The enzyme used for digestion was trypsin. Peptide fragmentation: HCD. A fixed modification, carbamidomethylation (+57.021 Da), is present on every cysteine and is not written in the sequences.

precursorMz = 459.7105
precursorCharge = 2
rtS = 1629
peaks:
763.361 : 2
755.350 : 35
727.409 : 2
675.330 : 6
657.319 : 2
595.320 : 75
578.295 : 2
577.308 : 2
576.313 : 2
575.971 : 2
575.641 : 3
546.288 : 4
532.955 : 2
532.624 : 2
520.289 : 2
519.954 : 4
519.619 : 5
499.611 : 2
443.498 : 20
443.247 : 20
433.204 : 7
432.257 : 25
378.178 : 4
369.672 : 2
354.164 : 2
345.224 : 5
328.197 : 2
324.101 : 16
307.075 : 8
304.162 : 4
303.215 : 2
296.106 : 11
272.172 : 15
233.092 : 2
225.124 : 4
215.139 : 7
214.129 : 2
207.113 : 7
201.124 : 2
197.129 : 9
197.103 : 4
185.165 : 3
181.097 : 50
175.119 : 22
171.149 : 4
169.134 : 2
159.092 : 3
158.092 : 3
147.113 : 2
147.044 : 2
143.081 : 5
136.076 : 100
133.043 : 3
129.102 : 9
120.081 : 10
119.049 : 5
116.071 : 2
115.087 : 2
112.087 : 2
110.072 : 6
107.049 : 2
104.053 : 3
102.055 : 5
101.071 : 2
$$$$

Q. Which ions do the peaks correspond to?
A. 112.087: immonium R-NH3; 133.043: immonium C(cam); 136.076: immonium Y; 158.092: y1-NH3; 175.119: y1; 296.106: a2; 324.101: b2; 328.197: y3-NH3; 345.224: y3; 378.178: y6^2; 432.257: y4; 577.308: y5-H2O; 578.295: y5-NH3; 595.320: y5; 755.350: y6

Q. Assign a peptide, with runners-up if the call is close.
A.
- YCYSGLR - 98%